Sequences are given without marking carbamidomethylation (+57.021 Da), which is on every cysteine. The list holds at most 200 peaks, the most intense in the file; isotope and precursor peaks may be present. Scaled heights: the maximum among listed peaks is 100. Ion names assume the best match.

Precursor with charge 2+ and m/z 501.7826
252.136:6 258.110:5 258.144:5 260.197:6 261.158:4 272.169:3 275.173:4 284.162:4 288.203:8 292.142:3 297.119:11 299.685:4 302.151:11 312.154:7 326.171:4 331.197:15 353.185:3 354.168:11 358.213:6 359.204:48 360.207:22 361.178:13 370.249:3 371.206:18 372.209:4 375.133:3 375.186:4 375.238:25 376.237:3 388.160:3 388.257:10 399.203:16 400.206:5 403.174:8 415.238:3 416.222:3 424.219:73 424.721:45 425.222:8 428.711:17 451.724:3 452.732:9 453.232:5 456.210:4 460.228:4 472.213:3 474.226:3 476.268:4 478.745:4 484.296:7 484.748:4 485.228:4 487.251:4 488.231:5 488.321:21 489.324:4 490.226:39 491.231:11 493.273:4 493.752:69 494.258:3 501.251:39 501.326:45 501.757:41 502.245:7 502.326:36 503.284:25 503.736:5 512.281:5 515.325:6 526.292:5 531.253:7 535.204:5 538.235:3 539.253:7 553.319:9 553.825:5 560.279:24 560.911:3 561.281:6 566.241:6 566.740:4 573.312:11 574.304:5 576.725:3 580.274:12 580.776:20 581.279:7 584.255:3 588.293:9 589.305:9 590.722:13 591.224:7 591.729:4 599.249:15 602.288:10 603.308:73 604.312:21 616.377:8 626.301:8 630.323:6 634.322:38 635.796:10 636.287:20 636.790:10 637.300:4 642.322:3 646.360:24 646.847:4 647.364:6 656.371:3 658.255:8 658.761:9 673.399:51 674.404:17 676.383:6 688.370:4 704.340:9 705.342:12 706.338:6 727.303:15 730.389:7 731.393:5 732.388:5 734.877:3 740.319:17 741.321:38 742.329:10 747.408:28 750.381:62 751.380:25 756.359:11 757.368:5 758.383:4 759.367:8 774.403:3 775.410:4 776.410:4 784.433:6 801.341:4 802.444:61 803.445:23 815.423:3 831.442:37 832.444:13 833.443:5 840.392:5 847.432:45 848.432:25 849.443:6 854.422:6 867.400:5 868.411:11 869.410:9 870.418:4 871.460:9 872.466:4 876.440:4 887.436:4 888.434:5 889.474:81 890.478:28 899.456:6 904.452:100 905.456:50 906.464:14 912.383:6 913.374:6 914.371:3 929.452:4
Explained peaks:
288.203  y2 +LR
375.238  y3 +S
488.321  y4 +L
616.377  y5 +Q
673.399  y6 +G
802.444  y7 +E
889.474  y8 +S
299.685  y5-H2O^2
656.371  y6-NH3
784.433  y7-H2O
871.460  y8-H2O
312.154  b3-H2O
493.273  precursor-NH3^2
489.324  y4 13C
674.404  y6 13C
803.445  y7 13C
872.466  y8-H2O 13C
890.478  y8 13C
Best hit: LSEGQLSLR (50%); alternatively ISEGQLSLR (50%)
Precursor neutral mass: 1001.551 Da
Likely co-fragmented peptide: PGPFIEDAR/2 at m/z 501.25, with b3 252.136, b4 399.203, y4 490.226, y5 603.308, y6 750.381, b7 756.359, y7 847.432, y8 904.452

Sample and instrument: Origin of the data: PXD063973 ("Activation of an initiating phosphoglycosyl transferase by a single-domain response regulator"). Species: Myxococcus xanthus DK 1622. Sample details: strain: DK1622 background; material: cells. Digestion: trypsin. Data were collected with HCD fragmentation on Orbitrap Exploris 480.